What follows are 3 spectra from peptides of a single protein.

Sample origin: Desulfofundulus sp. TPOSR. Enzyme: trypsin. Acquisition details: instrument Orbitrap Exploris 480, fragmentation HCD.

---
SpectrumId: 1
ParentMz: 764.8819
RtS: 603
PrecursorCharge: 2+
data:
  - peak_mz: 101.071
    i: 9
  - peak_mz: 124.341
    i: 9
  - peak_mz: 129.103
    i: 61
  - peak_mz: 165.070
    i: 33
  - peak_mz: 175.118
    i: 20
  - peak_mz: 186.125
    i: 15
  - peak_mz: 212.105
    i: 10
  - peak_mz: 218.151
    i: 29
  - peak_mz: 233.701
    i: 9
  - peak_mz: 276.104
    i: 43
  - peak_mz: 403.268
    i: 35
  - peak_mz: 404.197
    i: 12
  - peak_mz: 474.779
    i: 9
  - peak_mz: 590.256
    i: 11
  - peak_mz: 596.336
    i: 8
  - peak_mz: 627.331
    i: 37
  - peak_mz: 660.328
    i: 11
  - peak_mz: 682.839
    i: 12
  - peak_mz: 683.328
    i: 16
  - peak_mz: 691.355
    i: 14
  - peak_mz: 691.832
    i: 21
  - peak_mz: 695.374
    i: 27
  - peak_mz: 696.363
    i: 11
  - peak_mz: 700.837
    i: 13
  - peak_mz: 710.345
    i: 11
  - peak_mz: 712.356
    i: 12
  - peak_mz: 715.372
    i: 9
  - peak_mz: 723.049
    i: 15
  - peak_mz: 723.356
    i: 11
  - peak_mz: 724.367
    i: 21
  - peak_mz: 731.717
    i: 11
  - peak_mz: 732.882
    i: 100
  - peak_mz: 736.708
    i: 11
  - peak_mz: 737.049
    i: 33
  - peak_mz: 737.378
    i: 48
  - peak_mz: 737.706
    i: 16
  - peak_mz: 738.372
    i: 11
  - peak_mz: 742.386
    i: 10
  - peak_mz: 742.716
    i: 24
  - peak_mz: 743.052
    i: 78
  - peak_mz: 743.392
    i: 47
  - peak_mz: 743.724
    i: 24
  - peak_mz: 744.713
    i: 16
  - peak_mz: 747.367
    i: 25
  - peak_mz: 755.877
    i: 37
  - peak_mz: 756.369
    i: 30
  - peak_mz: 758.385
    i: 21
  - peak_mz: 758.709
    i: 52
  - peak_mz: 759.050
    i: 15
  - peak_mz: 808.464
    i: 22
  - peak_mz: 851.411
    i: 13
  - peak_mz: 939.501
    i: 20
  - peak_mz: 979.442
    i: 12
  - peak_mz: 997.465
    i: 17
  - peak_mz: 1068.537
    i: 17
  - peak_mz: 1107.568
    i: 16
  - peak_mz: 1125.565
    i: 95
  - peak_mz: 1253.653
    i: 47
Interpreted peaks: 218.151 y2, 403.268 y4, 695.374 y6, 808.464 y7, 939.501 y8, 1068.537 y9, 1125.565 y10, 1253.653 y11, 627.331 y11^2, 691.355 y12^2, 276.104 b2, 404.197 b3, 590.256 b5, 997.465 b8, 691.832 b12^2, 129.103 y1-H2O, 1107.568 y10-H2O, 682.839 y12-NH3^2, 212.105 b2-CH4SO, 979.442 b8-H2O, 732.882 precursor-CH4SO^2, 755.877 precursor-H2O^2, 756.369 precursor-NH3^2, 101.071 Imm-Q
Candidate sequences: {"M[+15.9949]QKGEMLYEGKAK": "secure, 99%"}

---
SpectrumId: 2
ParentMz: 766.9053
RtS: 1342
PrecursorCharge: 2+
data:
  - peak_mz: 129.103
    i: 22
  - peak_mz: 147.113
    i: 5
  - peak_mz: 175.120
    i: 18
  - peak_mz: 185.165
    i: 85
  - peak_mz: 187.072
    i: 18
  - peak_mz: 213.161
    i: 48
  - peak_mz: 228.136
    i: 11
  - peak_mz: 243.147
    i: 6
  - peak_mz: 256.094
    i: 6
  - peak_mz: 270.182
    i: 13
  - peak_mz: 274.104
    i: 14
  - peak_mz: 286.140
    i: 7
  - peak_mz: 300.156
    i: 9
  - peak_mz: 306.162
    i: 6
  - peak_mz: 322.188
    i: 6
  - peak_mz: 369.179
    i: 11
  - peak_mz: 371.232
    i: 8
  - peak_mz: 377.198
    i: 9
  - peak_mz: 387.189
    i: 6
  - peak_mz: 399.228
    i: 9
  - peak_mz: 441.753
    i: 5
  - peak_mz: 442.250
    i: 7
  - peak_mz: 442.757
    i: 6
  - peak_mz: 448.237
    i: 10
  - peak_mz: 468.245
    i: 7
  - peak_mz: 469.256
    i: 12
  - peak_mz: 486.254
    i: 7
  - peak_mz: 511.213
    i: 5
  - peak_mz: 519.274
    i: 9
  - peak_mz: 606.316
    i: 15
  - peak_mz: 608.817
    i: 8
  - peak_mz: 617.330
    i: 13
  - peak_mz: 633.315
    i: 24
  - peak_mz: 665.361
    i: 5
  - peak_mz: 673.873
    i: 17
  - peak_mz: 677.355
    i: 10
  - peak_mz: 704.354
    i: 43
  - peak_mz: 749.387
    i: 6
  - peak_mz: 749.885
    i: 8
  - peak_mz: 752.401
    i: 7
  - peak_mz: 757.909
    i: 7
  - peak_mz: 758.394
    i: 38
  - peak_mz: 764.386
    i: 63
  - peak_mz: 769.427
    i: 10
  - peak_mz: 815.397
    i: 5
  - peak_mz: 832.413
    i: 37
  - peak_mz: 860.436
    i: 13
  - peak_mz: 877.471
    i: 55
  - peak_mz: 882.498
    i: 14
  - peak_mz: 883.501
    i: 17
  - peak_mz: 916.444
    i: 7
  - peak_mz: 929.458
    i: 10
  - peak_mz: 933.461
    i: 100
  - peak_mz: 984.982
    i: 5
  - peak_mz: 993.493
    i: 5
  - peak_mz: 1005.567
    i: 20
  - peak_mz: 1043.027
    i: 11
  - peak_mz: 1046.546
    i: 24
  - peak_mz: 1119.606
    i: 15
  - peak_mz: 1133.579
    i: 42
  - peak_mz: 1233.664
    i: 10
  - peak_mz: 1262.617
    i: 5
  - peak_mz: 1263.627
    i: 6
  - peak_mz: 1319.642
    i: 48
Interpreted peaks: 175.120 y1, 322.188 y2, 469.256 y3, 606.316 y4, 677.355 y5, 764.386 y6, 877.471 y7, 1005.567 y8, 1119.606 y9, 1233.664 y10, 617.330 y10^2, 673.873 y11^2, 187.072 b2, 300.156 b3, 769.427 b7, 608.817 y10-NH3^2, 665.361 y11-NH3^2, 511.213 b5-NH3, 752.401 b7-NH3, 1046.546 b10-H2O, 758.394 precursor-NH3^2
Candidate sequences: {"GELNNKISAHFFR": "secure, 99%"}
Another precursor seems to contribute: LVGESITQANAAAMR (2+, m/z 766.40): 213.161 b2, 270.182 b3, 306.162 y2, 377.198 y3, 399.228 b4, 448.237 y4, 486.254 b5, 519.274 y5, 633.315 y6, 704.354 y7, 832.413 y8, 933.461 y9, 1133.579 y11, 1262.617 y12, 1319.642 y13

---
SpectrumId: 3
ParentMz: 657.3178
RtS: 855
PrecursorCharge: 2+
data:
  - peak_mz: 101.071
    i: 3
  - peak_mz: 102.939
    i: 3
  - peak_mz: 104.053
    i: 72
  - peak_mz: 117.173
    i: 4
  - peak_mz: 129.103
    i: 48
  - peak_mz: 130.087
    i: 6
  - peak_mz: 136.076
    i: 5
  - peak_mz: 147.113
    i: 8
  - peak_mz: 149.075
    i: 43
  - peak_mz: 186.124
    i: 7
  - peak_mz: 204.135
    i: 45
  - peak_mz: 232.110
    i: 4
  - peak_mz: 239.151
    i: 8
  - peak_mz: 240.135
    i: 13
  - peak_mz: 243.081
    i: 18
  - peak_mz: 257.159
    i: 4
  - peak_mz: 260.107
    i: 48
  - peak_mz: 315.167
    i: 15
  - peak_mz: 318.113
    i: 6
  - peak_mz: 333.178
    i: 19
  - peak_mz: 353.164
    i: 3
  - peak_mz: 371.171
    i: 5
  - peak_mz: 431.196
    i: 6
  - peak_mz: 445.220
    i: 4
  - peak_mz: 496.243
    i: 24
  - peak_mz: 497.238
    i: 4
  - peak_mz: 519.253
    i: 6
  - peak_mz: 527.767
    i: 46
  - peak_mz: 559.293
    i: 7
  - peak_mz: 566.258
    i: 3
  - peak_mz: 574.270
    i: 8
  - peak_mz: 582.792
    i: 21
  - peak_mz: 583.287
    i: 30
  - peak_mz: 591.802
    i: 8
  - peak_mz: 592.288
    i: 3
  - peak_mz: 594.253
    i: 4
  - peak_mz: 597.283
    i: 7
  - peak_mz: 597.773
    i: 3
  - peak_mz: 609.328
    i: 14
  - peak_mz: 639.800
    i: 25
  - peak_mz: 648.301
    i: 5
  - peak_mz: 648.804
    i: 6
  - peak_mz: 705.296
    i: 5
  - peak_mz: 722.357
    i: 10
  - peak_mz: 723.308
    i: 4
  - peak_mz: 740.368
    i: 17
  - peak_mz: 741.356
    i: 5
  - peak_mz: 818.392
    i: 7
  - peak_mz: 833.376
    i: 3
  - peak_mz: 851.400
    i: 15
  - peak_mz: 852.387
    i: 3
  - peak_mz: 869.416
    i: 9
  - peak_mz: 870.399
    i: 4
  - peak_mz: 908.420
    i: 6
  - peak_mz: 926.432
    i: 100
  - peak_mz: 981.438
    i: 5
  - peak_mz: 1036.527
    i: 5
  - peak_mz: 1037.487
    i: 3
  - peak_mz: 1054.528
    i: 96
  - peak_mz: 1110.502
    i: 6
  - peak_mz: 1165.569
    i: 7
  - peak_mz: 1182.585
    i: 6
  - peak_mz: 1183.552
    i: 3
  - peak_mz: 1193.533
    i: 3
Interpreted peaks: 147.113 y1, 204.135 y2, 333.178 y3, 496.243 y4, 609.328 y5, 740.368 y6, 869.416 y7, 926.432 y8, 1054.528 y9, 527.767 y9^2, 1182.585 y10, 591.802 y10^2, 260.107 b2, 445.220 b4, 574.270 b5, 818.392 b7, 1110.502 b9, 129.103 y1-H2O, 130.087 y1-NH3, 186.124 y2-H2O, 315.167 y3-H2O, 722.357 y6-H2O, 851.400 y7-H2O, 852.387 y7-NH3, 908.420 y8-H2O, 1036.527 y9-H2O, 519.253 y9-NH3^2, 1165.569 y10-NH3, 582.792 y10-H2O^2, 583.287 y10-NH3^2, 243.081 b2-NH3, 232.110 a2, 648.804 precursor-NH3^2, 257.159 internal-QK, 318.113 internal-GEM, 431.196 internal-GEML, 101.071 Imm-Q, 104.053 Imm-M, 136.076 Imm-Y
Candidate sequences: {"MQKGEMLYEGK": "secure, 99%"}

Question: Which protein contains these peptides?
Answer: Phosphoribosylaminoimidazole-succinocarboxamide synthase (purC, A0A1M6IVI9, Desulfofundulus thermosubterraneus).

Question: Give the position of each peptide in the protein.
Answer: MQKGEMLYEGK (1-11), MQKGEMLYEGKAK (1-13), GELNNKISAHFFR (47-59).

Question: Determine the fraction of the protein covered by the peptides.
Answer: 11% (26 of 234 residues).